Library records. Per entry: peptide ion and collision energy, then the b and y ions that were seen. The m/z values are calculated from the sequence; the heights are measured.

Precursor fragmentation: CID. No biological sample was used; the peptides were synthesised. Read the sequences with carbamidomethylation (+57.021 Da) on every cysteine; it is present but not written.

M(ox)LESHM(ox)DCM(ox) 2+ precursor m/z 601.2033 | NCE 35
	(261.127,56) [b2]
	(307.634,21) [b5^2]
	(326.084,59) [y2]
	(381.151,1) [b6^2]
	(390.169,45) [b3]
	(406.622,1) [y6^2]
	(438.665,5) [b7^2]
	(441.111,9) [y3]
	(471.144,4) [y7^2]
	(477.201,3) [b4]
	(518.680,30) [b8^2]
	(588.146,8) [y4]
	(614.260,4) [b5]
	(725.205,18) [y5]
	(761.296,11) [b6]
	(812.237,100) [y6]
	(876.323,56) [b7]
	(941.280,97) [y7]
	(1036.353,86) [b8]
	(1054.364,8) [y8]

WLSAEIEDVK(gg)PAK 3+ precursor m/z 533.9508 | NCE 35
	(279.174,4) [y4^2]
	(300.171,17) [b2]
	(315.203,46) [y3]
	(328.708,10) [y5^2]
	(386.222,9) [y6^2]
	(387.203,4) [b3]
	(450.743,10) [y7^2]
	(458.240,2) [b4]
	(507.285,21) [y8^2]
	(557.341,26) [y4]
	(571.806,4) [y9^2]
	(587.282,8) [b5]
	(607.325,6) [y10^2]
	(643.325,23) [b10^2]
	(650.841,100) [y11^2]
	(656.409,8) [y5]
	(691.851,2) [b11^2]
	(700.366,16) [b6]
	(707.383,30) [y12^2]
	(727.370,5) [b12^2]
	(771.436,18) [y6]
	(829.409,3) [b7]
	(900.479,7) [y7]
	(944.436,5) [b8]
	(1013.563,2) [y8]
	(1043.504,2) [b9]

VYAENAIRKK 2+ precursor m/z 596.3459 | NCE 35
	(263.139,27) [b2]
	(275.208,7) [y2]
	(334.176,13) [b3]
	(365.240,13) [y6^2]
	(429.761,13) [y7^2]
	(431.309,33) [y3]
	(459.246,13) [b8^2]
	(463.219,13) [b4]
	(465.280,67) [y8^2]
	(523.293,27) [b9^2]
	(544.393,40) [y4]
	(546.812,73) [y9^2]
	(615.430,27) [y5]
	(648.299,7) [b6]
	(729.473,60) [y6]
	(858.516,33) [y7]
	(917.484,33) [b8]
	(929.553,73) [y8]
	(1045.579,100) [b9]

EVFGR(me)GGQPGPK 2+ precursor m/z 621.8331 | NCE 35
	(229.118,2) [b2]
	(244.166,13) [y2]
	(301.187,8) [y3]
	(376.187,1) [b3]
	(398.240,67) [y4]
	(405.733,1) [y8^2]
	(433.208,1) [b4]
	(434.243,2) [y9^2]
	(471.743,2) [b9^2]
	(500.254,2) [b10^2]
	(507.778,15) [y10^2]
	(526.298,2) [y5]
	(548.780,4) [b11^2]
	(557.312,32) [y11^2]
	(583.320,4) [y6]
	(603.325,20) [b5]
	(640.341,17) [y7]
	(660.346,2) [b6]
	(717.368,6) [b7]
	(810.458,2) [y8]
	(845.426,100) [b8]
	(867.480,5) [y9]
	(942.479,2) [b9]
	(999.501,32) [b10]
	(1014.548,6) [y10]
	(1096.553,1) [b11]

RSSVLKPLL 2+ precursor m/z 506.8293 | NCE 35
	(245.186,5) [y2]
	(342.239,35) [y3]
	(385.263,16) [y7^2]
	(430.241,5) [b4]
	(441.282,36) [b8^2]
	(470.334,5) [y4]
	(543.325,23) [b5]
	(671.420,100) [b6]

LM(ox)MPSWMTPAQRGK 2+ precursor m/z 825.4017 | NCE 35
	(261.127,13) [b2]
	(360.235,8) [y3]
	(392.167,11) [b3]
	(488.294,8) [y4]
	(537.779,3) [y9^2]
	(559.331,5) [y5]
	(576.252,5) [b5]
	(629.822,66) [y11^2]
	(656.384,100) [y6]
	(695.342,84) [y12^2]
	(723.838,8) [b12^2]
	(752.349,11) [b13^2]
	(757.432,58) [y7]
	(762.331,16) [b6]
	(768.860,13) [y13^2]
	(888.472,39) [y8]
	(893.372,11) [b7]
	(994.419,16) [b8]
	(1074.551,21) [y9]
	(1161.583,11) [y10]
	(1162.509,11) [b10]
	(1258.636,76) [y11]
	(1290.568,3) [b11]
	(1389.677,21) [y12]
	(1446.669,3) [b12]
	(1503.691,5) [b13]

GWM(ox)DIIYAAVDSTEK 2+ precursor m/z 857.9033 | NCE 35
	(377.203,4) [y3]
	(391.143,7) [b3]
	(464.235,15) [y4]
	(492.238,4) [y9^2]
	(506.170,7) [b4]
	(548.780,4) [y10^2]
	(579.262,37) [y5]
	(605.322,11) [y11^2]
	(619.254,44) [b5]
	(678.330,37) [y6]
	(732.339,56) [b6]
	(736.353,22) [y13^2]
	(749.368,56) [y7]
	(820.405,67) [y8]
	(829.393,22) [y14^2]
	(895.402,33) [b7]
	(966.439,33) [b8]
	(983.468,100) [y9]
	(1037.476,37) [b9]
	(1096.552,89) [y10]
	(1136.544,26) [b10]
	(1209.636,11) [y11]
	(1251.571,11) [b11]
	(1324.663,15) [y12]
	(1338.604,4) [b12]
	(1568.694,7) [b14]